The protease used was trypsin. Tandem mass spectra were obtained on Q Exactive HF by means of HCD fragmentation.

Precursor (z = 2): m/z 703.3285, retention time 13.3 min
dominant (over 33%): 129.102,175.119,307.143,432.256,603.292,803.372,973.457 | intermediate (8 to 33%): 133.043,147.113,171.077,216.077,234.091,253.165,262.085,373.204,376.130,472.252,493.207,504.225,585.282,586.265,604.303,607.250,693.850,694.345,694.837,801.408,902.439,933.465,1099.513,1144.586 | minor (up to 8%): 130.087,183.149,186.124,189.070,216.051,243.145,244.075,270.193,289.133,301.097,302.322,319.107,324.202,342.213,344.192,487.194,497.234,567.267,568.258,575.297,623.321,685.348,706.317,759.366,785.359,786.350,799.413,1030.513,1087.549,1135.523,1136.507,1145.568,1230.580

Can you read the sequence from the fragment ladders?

Precursor m/z 703.3285 at 2+ works out to 1404.642 Da neutral mass.

y series, read from the C-terminus, starting from water plus a proton (19.018):
y1 147.113: +128.095 = K
y2 307.143: +160.030 = C(+57.02)
y? 493.207: +186.064 = a gap that fits W, or A + D, or E + G (order open)
y? 607.250: +114.043 = N
y? 706.317: +99.067 = V
y? 803.372: +97.055 = P
y? 902.439: +99.067 = V
y? 1087.549: +185.110 = a gap that fits G + K (order open)
y? 1144.586: +57.037 = G
MH+ minus the last y ion: 261.06 = a gap that fits C(+57.02) + T, or M(+15.99) + N (order open)

The b ions, taken from the N-terminus, build up from a proton (1.007):
b2 262.085: +261.078 = a gap that fits C(+57.02) + T, or M(+15.99) + N (order open)
b3 319.107: +57.022 = G
b4 376.130: +57.023 = G
b5 504.225: +128.095 = K
b6 603.292: +99.067 = V
b8 799.413: +196.121 = a gap that fits P + V (order open)
b? 1099.513: +300.100 = a gap of unknown composition
End of the b ladder to MH+ - H2O: 288.13 = a gap that fits C(+57.02) + K (order open)

The steps fix <gap 261.078>GGKVPVN<gap 186.064>C[Carbamidomethyl]K, where a mass stands for residues that they leave open.

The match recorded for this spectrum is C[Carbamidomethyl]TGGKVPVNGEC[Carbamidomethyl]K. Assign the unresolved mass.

261.078 = C[Carbamidomethyl]T (calculated 261.078)
186.064 = GE (calculated 186.064)
Peptide mass: 1404.649 Da (calculated).

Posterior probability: 99%
Labelled peaks: {"y1": 147.113, "y2": 307.143, "y4": 493.207, "y5": 607.250, "y6": 706.317, "y7": 803.372, "y8": 902.439, "y10": 1087.549, "y11": 1144.586, "y12++": 623.321, "b2": 262.085, "b3": 319.107, "b4": 376.130, "b5": 504.225, "b6": 603.292, "b8": 799.413, "b11": 1099.513, "y1-H2O": 129.102, "y1-NH3": 130.087, "y2-H2O": 289.133, "y7-H2O": 785.359, "y7-NH3": 786.350, "b2-H2O": 244.075, "b3-H2O": 301.097, "b5-NH3": 487.194, "b6-H2O": 585.282, "b6-NH3": 586.265, "a1": 133.043, "a2": 234.091, "a6": 575.297, "int GK": 186.124, "int GGK": 243.145, "int GGKV": 342.213, "int TGGK": 344.192, "int PVNGE": 497.234}
Another precursor seems to contribute: LRSDSLEGDKER/2 at m/z 702.86, with y1 175.119, b2 270.193, y3 432.256, b4 472.252, y5 604.303, b7 801.408, y8 933.465, b9 973.457, y10 1135.523